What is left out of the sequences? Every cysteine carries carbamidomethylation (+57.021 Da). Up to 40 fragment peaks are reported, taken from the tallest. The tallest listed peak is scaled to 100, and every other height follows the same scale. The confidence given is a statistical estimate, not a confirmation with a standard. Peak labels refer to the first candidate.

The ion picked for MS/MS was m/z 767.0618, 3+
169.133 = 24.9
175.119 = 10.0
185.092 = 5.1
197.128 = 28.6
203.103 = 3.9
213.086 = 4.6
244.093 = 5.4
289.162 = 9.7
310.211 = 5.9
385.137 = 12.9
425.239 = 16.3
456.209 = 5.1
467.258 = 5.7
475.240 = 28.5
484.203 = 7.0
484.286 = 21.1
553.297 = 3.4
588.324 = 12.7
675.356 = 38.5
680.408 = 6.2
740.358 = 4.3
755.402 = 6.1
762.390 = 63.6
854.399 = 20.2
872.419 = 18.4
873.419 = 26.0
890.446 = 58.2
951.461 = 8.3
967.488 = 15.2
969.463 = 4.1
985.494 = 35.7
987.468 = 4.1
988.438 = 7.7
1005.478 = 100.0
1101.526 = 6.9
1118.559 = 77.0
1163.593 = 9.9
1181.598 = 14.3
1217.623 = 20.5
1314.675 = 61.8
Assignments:
- internal PV-CO, 169.133
- y1, 175.119
- internal PV, 197.128
- a2, 203.103
- b2-H2O, 213.086
- internal DQ, 244.093
- y2, 289.162
- internal LPV, 310.211
- b4-H2O, 385.137
- internal PVID, 425.239
- y3, 475.240
- b5-H2O, 484.203
- internal KQNL, 484.286
- internal PVIDQ, 553.297
- y4, 588.324
- y5, 675.356
- b7-H2O, 740.358
- y6, 762.390
- b8-H2O, 854.399
- b8, 872.419
- y7-NH3, 873.419
- y7, 890.446
- b9-H2O, 967.488
- b9, 985.494
- y8-H2O, 987.468
- y8-NH3, 988.438
- y8, 1005.478
- y9-NH3, 1101.526
- y9, 1118.559
- b11-H2O, 1163.593
- y10, 1217.623
- y11, 1314.675
Shortlist:
#1 ETGDVKQNLPVIDQSSLWNR - confident
Mods: none | Monoisotopic mass: 2298.1604 Da | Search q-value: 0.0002 | Protein: Translation elongation factor IF5A C-terminal domain-containing protein (SMACR_01601, A0A8S8ZZ67) | Location: 121-140 | Neutral mass: 2298.164 Da | Termini: one end was not made by the enzyme

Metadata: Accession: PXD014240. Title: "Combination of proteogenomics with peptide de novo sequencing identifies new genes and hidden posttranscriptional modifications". The biological material was derived from Sordaria macrospora. Experimental condition: strain: R19027 (wild type); genotype: wild type; genome: PRJNA391581; material: mycelium; time: 7 days; medium: BMM liquid medium; method: trypsin digestion, pH 8. The protease here was trypsin.